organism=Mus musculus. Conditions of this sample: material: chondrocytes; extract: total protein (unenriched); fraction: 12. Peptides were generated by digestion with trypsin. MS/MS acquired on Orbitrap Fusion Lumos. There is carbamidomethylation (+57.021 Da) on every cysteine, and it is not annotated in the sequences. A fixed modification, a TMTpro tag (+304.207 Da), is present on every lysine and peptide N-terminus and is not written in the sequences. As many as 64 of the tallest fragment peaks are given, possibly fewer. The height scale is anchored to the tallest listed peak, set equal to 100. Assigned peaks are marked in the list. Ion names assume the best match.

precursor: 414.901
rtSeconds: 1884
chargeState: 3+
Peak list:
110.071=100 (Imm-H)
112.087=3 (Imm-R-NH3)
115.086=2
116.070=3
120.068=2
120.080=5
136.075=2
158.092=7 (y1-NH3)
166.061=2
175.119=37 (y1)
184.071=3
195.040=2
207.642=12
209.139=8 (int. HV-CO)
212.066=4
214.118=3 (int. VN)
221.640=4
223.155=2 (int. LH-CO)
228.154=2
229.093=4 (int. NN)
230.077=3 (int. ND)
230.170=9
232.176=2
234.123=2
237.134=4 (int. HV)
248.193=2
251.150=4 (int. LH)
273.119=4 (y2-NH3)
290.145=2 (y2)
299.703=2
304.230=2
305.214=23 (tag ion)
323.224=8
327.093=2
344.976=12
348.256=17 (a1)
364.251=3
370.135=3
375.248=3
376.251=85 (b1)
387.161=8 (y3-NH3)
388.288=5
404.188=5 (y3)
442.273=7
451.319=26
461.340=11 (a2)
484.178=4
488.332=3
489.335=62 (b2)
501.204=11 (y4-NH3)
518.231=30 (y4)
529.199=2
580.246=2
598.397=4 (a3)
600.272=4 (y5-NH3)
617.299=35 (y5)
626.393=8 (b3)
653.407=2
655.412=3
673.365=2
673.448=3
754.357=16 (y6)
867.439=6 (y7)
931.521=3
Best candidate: ALHVNNDR [firm]
Modifications: only the fixed ones | Taxon: Mus musculus | Observed mass: 1241.681 Da